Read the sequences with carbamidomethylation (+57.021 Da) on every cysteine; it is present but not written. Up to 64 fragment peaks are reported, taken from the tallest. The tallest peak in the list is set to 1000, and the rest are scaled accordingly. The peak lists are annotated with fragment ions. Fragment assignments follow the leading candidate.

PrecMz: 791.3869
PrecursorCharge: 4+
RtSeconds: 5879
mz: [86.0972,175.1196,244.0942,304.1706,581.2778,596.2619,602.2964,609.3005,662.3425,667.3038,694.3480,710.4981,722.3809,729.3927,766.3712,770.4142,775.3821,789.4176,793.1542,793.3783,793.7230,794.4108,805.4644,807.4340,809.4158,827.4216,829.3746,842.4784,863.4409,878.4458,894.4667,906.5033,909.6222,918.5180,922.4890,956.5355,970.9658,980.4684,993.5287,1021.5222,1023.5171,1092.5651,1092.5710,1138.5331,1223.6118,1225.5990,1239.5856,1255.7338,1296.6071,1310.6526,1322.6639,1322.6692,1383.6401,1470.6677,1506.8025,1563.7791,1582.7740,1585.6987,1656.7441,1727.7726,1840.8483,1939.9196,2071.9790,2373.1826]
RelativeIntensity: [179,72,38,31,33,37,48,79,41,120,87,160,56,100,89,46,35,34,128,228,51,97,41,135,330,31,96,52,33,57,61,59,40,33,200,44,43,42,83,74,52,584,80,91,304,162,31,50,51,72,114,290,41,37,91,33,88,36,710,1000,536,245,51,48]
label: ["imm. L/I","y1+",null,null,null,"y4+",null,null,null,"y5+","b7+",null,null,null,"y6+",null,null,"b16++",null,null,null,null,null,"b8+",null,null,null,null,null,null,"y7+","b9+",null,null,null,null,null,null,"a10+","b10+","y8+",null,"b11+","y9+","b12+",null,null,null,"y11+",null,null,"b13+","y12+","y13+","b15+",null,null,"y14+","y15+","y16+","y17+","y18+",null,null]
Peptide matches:
  LASHGLDLVDAMVIAADSSASDEKVAEYER: 99%
Elemental formula: C134H216N36O50S | Error: -0.1 ppm | Cleavages seen: 20 of 29 | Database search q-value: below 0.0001 | Observed mass: 3161.518 Da | Order taken from the database: L1-D7, A20-S21, E27-E29

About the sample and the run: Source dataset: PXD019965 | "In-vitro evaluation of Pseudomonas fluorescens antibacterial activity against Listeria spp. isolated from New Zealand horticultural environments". organism=Pseudomonas fluorescens. Sample details: material: cells; medium: BHI broth; time: 24 h growth; extract: whole-cell lysate, tryptic digest. Proteins were proteolysed with trypsin. Instrument of acquisition: TripleTOF 6600.